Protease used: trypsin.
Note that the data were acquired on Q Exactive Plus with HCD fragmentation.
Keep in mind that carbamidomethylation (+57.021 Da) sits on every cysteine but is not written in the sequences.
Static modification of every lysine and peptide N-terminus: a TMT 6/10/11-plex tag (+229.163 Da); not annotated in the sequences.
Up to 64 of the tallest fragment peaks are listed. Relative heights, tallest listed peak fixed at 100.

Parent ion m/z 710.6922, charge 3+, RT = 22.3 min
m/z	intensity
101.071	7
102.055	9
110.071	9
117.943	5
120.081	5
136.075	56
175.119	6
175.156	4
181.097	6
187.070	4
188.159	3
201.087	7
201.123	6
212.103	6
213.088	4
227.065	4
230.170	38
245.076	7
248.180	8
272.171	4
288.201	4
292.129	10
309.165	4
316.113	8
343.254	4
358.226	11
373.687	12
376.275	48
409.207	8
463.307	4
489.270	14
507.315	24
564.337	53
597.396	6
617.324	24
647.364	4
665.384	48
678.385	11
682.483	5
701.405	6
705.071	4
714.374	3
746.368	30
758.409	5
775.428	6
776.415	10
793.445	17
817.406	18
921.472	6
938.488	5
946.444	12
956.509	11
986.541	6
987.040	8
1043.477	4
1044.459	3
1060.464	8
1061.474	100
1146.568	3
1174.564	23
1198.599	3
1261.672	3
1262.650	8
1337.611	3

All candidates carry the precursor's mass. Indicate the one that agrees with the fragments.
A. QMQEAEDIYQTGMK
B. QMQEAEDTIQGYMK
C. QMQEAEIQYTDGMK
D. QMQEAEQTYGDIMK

Answer A: QMQEAEDIYQTGMK. Matching the b and y ions to the spectrum gives 15 for A, 9 for B, 9 for C and 8 for D.

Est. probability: 99%
Ions assigned: 101.07 Imm-Q, 102.06 Imm-E, 136.08 Imm-Y, 201.09 int(EA), 227.07 int(ED-H2O), 230.17 intact tag, 245.08 int(ED), 292.13 int(YQ), 316.11 int(AED), 358.23 b1+, 376.28 y1+, 489.27 b2+, 507.32 y2+, 564.34 y3+, 617.32 b3+, 647.36 y4-H2O+, 665.38 y4+, 746.37 b4+, 775.43 y5-H2O+, 776.42 y5-NH3+, 793.45 y5+, 817.41 b5+, 938.49 y6-H2O+, 946.44 b6+, 956.51 y6+, 1043.48 b7-H2O+, 1044.46 b7-NH3+, 1061.47 b7+, 1146.57 a8+, 1174.56 b8+, 1337.61 b9+